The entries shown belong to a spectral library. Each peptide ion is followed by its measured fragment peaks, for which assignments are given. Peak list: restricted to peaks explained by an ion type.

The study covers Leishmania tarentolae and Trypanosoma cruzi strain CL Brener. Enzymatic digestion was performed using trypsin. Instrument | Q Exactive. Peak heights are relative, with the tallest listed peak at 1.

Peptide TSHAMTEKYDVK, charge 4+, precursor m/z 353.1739
102.056,0.07 = imm. E
104.053,0.10 = imm. M
110.072,0.24 = imm. H
129.103,1.00 = y1-H2O
130.087,0.33 = y1-NH3
136.076,0.31 = imm. Y
147.113,0.54 = y1
228.171,0.08 = y2-H2O
246.182,0.84 = y2
296.136,0.22 = int SHA
308.135,0.09 = b3-H2O
361.210,0.09 = y3
379.172,0.09 = b4-H2O
397.183,0.06 = b4
407.195,0.09 = int KYD
407.871,0.07 = y10+++
427.175,0.07 = int SHAM
436.881,0.09 = y11+++
510.214,0.08 = b5-H2O
524.275,0.21 = y4
542.775,0.08 = y9++
652.369,0.10 = y5
882.464,0.06 = y7
How sure: high, 99%

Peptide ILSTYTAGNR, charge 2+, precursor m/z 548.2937
86.097,0.99 = imm. L/I
136.075,0.06 = imm. Y
175.118,0.05 = y1
199.180,0.63 = a2
227.174,0.41 = b2
346.183,0.06 = y3
417.224,0.06 = y4
518.265,0.28 = y5
681.330,0.26 = y6
782.381,0.26 = y7
869.406,1.00 = y8
982.497,0.07 = y9
How sure: high, 99%